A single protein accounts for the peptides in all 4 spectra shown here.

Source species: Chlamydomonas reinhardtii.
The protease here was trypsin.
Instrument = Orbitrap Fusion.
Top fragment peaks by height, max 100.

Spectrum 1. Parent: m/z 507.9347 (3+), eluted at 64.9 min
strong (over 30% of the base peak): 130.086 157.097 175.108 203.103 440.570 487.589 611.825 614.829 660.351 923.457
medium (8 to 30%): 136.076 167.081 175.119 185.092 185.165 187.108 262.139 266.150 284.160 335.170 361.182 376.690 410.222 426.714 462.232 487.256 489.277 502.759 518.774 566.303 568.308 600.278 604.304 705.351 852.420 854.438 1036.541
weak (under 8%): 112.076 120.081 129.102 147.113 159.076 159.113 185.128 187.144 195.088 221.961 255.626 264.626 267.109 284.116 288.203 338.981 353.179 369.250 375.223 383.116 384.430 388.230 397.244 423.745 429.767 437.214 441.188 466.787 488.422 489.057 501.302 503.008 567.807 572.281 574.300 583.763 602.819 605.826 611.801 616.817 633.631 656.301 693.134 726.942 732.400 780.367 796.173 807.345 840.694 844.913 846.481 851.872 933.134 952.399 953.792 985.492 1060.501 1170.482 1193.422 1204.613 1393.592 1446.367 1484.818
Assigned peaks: 120.081 is immonium F; 159.113 is internal-SV-CO; 175.108 is a2; 175.119 is y1; 185.092 is b2-H2O; 185.128 is internal-IA; 187.108 is internal-SV; 203.103 is b2; 266.150 is internal-PSV-H2O; 284.160 is internal-PSV; 353.179 is y6^2; 361.182 is y3; 397.244 is internal-PSVI; 426.714 is y7^2; 440.570 is y12^3; 462.232 is y8^2; 489.277 is y4; 518.774 is y9^2; 568.308 is y10^2; 602.819 is y11-H2O^2; 604.304 is y5; 611.825 is y11^2; 660.351 is y12^2; 705.351 is y6; 852.420 is y7; 923.457 is y8; 1036.541 is y9
Putative IDs:
1. TTPSVIAFTDKGER - confident

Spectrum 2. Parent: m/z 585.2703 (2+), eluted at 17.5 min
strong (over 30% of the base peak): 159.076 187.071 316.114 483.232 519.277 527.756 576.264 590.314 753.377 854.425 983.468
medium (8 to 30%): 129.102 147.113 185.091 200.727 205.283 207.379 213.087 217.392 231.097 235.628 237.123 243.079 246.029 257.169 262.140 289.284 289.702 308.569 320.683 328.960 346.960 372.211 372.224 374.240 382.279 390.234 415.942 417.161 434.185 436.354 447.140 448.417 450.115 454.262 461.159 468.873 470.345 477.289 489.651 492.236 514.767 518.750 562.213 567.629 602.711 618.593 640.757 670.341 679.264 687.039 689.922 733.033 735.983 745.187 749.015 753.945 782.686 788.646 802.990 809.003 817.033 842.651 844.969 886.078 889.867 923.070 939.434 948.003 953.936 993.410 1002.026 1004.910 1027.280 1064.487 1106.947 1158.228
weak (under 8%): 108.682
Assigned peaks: 129.102 is y1-H2O; 147.113 is y1; 159.076 is a2; 187.071 is b2; 213.087 is internal-ET-H2O; 231.097 is internal-ET; 262.140 is y2; 316.114 is b3; 372.224 is y3-H2O; 390.234 is y3; 417.161 is b4; 483.232 is y8-H2O^2; 492.236 is y8^2; 518.750 is y9-H2O^2; 519.277 is y4; 527.756 is y9^2; 562.213 is b5-H2O; 576.264 is precursor-H2O^2; 590.314 is y5; 753.377 is y6; 854.425 is y7; 983.468 is y8
Putative IDs:
1. DAETYAEKDK - confident

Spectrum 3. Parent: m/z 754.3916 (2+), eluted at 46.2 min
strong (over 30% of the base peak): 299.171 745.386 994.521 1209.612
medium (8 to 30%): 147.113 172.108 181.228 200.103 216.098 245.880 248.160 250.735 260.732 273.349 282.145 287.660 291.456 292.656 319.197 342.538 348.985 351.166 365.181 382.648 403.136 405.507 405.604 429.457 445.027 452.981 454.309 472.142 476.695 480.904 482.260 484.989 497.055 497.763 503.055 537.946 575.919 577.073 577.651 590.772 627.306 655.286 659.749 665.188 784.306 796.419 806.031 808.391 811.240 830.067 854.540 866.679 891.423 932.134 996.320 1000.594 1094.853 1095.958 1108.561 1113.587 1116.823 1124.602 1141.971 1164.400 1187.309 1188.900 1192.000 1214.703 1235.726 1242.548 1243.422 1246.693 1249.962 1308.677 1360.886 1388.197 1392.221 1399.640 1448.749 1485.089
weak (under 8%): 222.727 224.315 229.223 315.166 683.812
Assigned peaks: 147.113 is y1; 172.108 is a2; 200.103 is b2; 248.160 is y2; 282.145 is b3-NH3; 299.171 is b3; 315.166 is internal-VTN; 319.197 is y3; 482.260 is y4; 497.763 is y9^2; 745.386 is precursor-H2O^2; 796.419 is y7; 808.391 is b8-H2O; 994.521 is y9; 1108.561 is y10; 1209.612 is y11; 1308.677 is y12
Putative IDs:
1. QAVTNPTNTVYATK - confident

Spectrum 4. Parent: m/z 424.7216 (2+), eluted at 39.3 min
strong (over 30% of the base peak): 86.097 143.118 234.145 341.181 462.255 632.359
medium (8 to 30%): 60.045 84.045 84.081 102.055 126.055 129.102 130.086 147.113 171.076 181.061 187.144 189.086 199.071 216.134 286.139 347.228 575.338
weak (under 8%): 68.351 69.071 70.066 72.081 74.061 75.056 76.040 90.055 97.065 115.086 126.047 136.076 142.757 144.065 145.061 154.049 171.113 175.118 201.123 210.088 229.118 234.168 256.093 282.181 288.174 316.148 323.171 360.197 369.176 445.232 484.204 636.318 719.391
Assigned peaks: 60.045 is immonium S; 84.045 is immonium E-H2O; 84.081 is immonium K-NH3; 86.097 is immonium L/I; 102.055 is a1; 129.102 is y1-H2O; 130.086 is y1-NH3; 143.118 is internal-GI-CO; 145.061 is internal-SG; 147.113 is y1; 171.113 is internal-GI; 189.086 is a2; 199.071 is b2-H2O; 201.123 is internal-LS; 216.134 is y2-H2O; 229.118 is internal-ID; 234.145 is y2; 256.093 is b3-H2O; 286.139 is internal-GID; 288.174 is y5^2; 316.148 is internal-DLS; 347.228 is y3; 360.197 is y7^2; 369.176 is b4-H2O; 445.232 is y4-NH3; 462.255 is y4; 484.204 is b5-H2O; 575.338 is y5; 632.359 is y6; 719.391 is y7
Putative IDs:
1. ESGIDLSK - confident

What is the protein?
Uncharacterized protein (CHLRE_09g393200v5, A0A2K3DDD4).

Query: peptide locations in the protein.
TTPSVIAFTDKGER (73-86), QAVTNPTNTVYATK (95-108), ESGIDLSK (279-286), DAETYAEKDK (550-559).

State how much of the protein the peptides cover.
Covered: 46 of 663 residues = 7%.